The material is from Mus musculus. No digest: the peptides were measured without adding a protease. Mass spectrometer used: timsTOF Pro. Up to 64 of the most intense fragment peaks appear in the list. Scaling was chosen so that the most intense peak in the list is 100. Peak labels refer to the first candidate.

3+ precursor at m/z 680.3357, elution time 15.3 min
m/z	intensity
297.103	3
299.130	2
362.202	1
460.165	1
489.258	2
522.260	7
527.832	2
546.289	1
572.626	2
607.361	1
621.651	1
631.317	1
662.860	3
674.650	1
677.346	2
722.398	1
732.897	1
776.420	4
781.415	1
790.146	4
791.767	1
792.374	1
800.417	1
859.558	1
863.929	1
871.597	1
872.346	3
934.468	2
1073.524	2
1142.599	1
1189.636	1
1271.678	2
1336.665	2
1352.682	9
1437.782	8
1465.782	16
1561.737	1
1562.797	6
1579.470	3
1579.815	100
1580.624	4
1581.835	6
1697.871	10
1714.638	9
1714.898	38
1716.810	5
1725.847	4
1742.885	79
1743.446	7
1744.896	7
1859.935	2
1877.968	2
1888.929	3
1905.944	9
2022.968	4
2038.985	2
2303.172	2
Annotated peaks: 297.103 is y2, 460.165 is y3, 722.398 is b6, 934.468 is b8, 1189.636 is b10, 1352.682 is b11, 1465.782 is b12, 1579.815 is b13, 1742.885 is b14, 1905.944 is b15, 1073.524 is b9-NH3, 1562.797 is b13-NH3, 781.415 is b13-H2O^2, 1725.847 is b14-NH3, 1888.929 is b15-NH3, 1437.782 is a12, 1714.898 is a14, 674.650 is precursor-NH3^3, 2038.985 is precursor, 631.317 is PDRVY internal
Possible peptides: {"DRLHISPDRVYINYYD": "99%"}
Modifications: none
Theoretical neutral mass: 2037.9908 Da
Precursor mass error: -2.7 ppm
Intensity explained: 72%
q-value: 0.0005
From protein: Macrophage migration inhibitory factor (Mif, P34884)
Location: 86-101
Species: Mus musculus
Order taken from the database: D1-S6, P7-D8, R9-V10